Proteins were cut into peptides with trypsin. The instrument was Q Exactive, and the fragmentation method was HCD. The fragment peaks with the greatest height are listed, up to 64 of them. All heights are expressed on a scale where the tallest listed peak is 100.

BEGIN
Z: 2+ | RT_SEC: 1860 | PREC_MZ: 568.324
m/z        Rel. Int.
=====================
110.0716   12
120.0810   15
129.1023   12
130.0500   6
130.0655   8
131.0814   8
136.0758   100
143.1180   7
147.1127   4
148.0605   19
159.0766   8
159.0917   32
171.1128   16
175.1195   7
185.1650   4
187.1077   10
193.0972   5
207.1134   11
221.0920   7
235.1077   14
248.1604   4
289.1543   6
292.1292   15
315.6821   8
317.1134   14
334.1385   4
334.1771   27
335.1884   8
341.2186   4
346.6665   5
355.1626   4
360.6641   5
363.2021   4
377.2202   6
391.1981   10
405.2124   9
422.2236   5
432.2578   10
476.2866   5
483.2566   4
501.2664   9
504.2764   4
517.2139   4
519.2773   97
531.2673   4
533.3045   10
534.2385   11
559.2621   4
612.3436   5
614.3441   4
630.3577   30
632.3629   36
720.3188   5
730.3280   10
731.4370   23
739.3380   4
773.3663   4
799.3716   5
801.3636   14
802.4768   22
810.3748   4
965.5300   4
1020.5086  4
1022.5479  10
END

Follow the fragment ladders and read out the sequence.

The precursor m/z of 568.324 at charge 2+ translates to a neutral mass of 1134.633 Da.

y ladder from the C-terminus, baseline water + proton = 19.018:
y1 147.1127: +128.0949 = K
y2 248.1604: +101.0477 = T
y3 335.1884: +87.0280 = S
y4 422.2236: +87.0352 = S
y5 519.2773: +97.0537 = P
y6 632.3629: +113.0856 = L/I
y7 731.4370: +99.0741 = V
y8 802.4768: +71.0398 = A
y9 965.5300: +163.0532 = Y
y10 1022.5479: +57.0179 = G
From the final y ion to the whole peptide (MH+): 113.09 = L/I

Beginning at a proton (1.007), read the b ions from the N-terminus:
b2 171.1128: +170.1055 = possibly A + V, or G + L/I
b3 334.1771: +163.0643 = Y
b4 405.2124: +71.0353 = A
b5 504.2764: +99.0640 = V

The peptide in the match is LGYAVIPSSTK, at 1134.628 Da by calculation. The ladders do not distinguish L from I.

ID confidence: confident, 99%
Ion assignments:
ion	m/z
y1	147.1127
y2	248.1604
y3	335.1884
y4	422.2236
y5	519.2773
y6	632.3629
y7	731.4370
y8	802.4768
y9	965.5300
y10	1022.5479
b2	171.1128
b3	334.1771
b4	405.2124
b5	504.2764
y1-H2O	129.1023
y5-H2O	501.2664
y6-H2O	614.3441
a2	143.1180
a4	377.2202
a5	476.2866
internal GY-CO	193.0972
internal YA-CO	207.1134
internal GY	221.0920
internal YA	235.1077
internal GYA	292.1292
internal GYAV	391.1981
immonium Y	136.0758